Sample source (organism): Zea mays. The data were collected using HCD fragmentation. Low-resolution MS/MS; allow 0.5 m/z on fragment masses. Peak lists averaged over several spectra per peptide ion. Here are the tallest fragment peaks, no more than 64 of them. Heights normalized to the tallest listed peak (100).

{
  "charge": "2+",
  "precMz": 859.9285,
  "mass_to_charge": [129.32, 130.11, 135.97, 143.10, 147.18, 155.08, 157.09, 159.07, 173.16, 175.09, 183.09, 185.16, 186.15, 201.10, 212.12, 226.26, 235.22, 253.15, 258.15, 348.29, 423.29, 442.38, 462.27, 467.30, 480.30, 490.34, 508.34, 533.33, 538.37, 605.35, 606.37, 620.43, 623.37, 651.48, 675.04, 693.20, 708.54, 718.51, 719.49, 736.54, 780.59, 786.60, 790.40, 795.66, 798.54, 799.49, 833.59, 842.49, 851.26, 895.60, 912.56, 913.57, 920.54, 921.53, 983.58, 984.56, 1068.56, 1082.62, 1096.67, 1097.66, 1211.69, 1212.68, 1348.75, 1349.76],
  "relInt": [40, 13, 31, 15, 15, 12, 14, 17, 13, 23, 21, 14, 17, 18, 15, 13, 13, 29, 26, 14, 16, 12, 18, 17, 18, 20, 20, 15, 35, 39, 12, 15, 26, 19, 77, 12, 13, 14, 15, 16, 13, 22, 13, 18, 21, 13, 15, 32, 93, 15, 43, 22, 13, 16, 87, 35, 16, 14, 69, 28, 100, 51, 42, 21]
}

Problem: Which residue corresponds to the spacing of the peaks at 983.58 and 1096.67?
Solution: Delta = 113.09; match: leucine or isoleucine (L/I) (residue mass 113.08).

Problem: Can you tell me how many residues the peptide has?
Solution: Residue count: 15.

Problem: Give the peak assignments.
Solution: 467.30 = y3 +YRE; 538.37 = y4 +A; 651.48 = y5 +I; 798.54 = y6 +F; 912.56 = y7 +N; 983.58 = y8 +A; 1096.67 = y9 +I; 1211.69 = y10 +D; 1348.75 = y11 +H; 675.04 = y11(2+); 795.66 = y14(2+) +AGL; 201.10 = b2 +EA; 258.15 = b3 +G; 508.34 = b5 +LH; 623.37 = b6 +D; 736.54 = b7 +I; 921.53 = b9 +AN; 1068.56 = b10 +F; 183.09 = b2-18; 490.34 = b5-18; 605.35 = b6-18; 718.51 = b7-18; 173.16 = a2; 480.30 = a5; 708.54 = b13(2+) or a7; 786.60 = b14(2+) or y14-18(2+); 851.26 = parent-18(2+); 135.97 = imm(Y); 606.37 = b6-18 iso1; 799.49 = y6 iso1; 913.57 = y7 iso1; 984.56 = y8 iso1; 1097.66 = y9 iso1; 1212.68 = y10 iso1; 1349.76 = y11 iso1

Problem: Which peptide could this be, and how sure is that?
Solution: EAGLHDIANFIAYRE
Conf.: 99%

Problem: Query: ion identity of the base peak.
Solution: Ion y10 is the peak at m/z 1211.69: the last 10 residues (DIANFIAYRE), charge 1+.

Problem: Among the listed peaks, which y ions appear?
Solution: y3, y4, y5, y6, y7, y8, y9, y10, y11 and y14.

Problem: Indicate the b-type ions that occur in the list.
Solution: b2, b3, b5, b6, b7, b9 and b10.